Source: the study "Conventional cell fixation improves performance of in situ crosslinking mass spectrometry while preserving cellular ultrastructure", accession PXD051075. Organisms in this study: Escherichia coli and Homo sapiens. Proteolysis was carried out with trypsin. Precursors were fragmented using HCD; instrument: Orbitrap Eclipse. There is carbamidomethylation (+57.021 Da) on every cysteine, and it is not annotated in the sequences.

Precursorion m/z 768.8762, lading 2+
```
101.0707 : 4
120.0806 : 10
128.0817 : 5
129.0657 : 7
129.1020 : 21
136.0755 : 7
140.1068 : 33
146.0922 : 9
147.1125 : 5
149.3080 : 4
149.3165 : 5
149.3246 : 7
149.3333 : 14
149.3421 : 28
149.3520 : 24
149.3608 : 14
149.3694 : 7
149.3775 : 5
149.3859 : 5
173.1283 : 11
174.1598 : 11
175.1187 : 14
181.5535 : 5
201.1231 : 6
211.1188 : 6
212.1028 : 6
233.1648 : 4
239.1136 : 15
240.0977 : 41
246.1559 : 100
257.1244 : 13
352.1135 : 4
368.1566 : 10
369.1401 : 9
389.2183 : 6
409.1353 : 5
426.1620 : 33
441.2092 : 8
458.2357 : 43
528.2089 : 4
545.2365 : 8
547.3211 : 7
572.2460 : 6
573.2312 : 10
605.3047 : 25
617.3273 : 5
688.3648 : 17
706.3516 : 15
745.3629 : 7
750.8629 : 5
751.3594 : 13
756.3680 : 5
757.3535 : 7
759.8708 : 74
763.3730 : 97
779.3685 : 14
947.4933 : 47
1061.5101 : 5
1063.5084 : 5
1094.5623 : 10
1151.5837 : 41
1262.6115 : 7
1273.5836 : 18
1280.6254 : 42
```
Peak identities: 175.1187 y1 +R, 246.1559 y2 +A, 458.2357 y4 +PD, 605.3047 y5 +F, 706.3516 y6 +T, 763.3730 y7 +G, 947.4933 y8 +K(+56.03), 1094.5623 y9 +F, 1151.5837 y10 +G, 1280.6254 y11 +E, 257.1244 b2 +QQ, 441.2092 y4-NH3, 745.3629 y7-H2O, 1262.6115 y11-H2O, 239.1136 b2-H2O, 240.0977 b2-NH3, 368.1566 b3-H2O, 369.1401 b3-NH3, 426.1620 b4-NH3, 572.2460 b5-H2O, 573.2312 b5-NH3, 756.3680 b6-H2O, 757.3535 b6-NH3, 1061.5101 b9-H2O, 1273.5836 b11-H2O, 101.0707 a1, 759.8708 precursor-H2O++, 389.2183 int(GFK(+56.03)), 120.0806 imm F
Peptide call: QQEGFK(+56.03)GTFPDAR
Probability correct: 90%
Calculated mass: 1535.7369 Da; Explained intensity: 68%; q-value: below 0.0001; Protein match: Non-POU domain-containing octamer-binding protein (NONO, Q15233); Position in protein: 366-378; Taxon: Homo sapiens; Neutral mass: 1535.738 Da; Residues the ladder does not order: P10-D11